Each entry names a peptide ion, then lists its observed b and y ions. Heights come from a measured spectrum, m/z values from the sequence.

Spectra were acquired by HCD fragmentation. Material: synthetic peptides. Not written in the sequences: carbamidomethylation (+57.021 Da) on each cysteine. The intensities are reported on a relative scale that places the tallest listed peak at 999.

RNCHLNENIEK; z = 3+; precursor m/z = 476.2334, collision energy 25
147.113 375 y(1)
284.624 375 b(4)^2
341.166 250 b(5)^2
398.188 250 b(6)^2
462.709 125 b(7)^2
519.730 999 b(8)^2
568.241 500 b(4)
576.272 500 b(9)^2
640.794 500 b(10)^2
746.368 500 y(6)
859.452 125 y(7)

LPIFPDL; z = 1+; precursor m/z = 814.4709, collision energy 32
211.144 889 b(2)
247.129 80 y(2)
324.228 689 b(3)
344.182 999 y(3)
471.297 729 b(4)
491.250 689 y(4)
568.349 30 b(5)
683.376 60 b(6)
701.387 210 y(6)

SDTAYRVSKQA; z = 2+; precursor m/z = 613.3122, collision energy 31
203.066 230 b(2)
218.114 400 y(2)
304.114 190 b(3)
346.208 100 y(3)
375.151 70 b(4)
433.241 90 y(4)
504.759 70 b(9)^2
512.283 500 y(9)^2
532.309 30 y(5)
568.788 999 b(10)^2
569.796 130 y(10)^2
688.410 110 y(6)
694.315 110 b(6)
793.384 140 b(7)
851.473 220 y(7)
880.416 200 b(8)
922.510 150 y(8)
1008.511 889 b(9)
1023.558 110 y(9)

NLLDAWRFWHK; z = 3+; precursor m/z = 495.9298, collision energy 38
147.113 873 y(1)
228.134 443 b(2)
284.172 746 y(2)
341.218 76 b(3)
470.251 76 y(3)
480.254 266 y(6)^2
515.772 619 y(7)^2
573.286 999 y(8)^2
617.319 114 y(4)
629.828 746 y(9)^2
773.421 126 y(5)
959.500 114 y(6)
1030.537 291 y(7)
1145.564 291 y(8)

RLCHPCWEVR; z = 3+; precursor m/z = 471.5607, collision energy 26
175.119 50 y(1)
274.187 170 y(2)
284.145 80 b(4)^2
375.174 20 y(5)^2
403.230 40 y(3)
412.686 50 b(6)^2
423.700 999 y(6)^2
430.223 80 b(3)
492.229 10 y(7)^2
505.726 20 b(7)^2
567.282 709 b(4)
570.247 130 b(8)^2
589.309 200 y(4)
619.781 20 b(9)^2
749.340 190 y(5)
846.393 190 y(6)

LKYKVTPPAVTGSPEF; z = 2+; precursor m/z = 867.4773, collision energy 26
166.086 10 y(1)
242.186 50 b(2)
295.129 30 y(2)
392.182 999 y(3)
405.250 20 b(3)
479.214 90 y(4)
499.805 10 b(9)^2
533.345 40 b(4)
536.235 40 y(5)
549.340 30 b(10)^2
599.863 30 b(11)^2
628.374 40 b(12)^2
632.413 90 b(5)
637.283 150 y(6)
671.890 140 b(13)^2
720.417 50 b(14)^2
733.461 470 b(6)
736.351 40 y(7)
746.888 10 y(14)^2
784.938 230 b(15)^2
807.388 10 y(8)
810.935 10 y(15)^2
830.513 30 b(7)
904.441 50 y(9)
927.566 10 b(8)
998.603 70 b(9)
1001.494 539 y(10)
1097.672 220 b(10)
1102.542 80 y(11)
1198.719 110 b(11)
1255.741 70 b(12)
1329.705 20 y(13)
1342.773 480 b(13)
1492.768 30 y(14)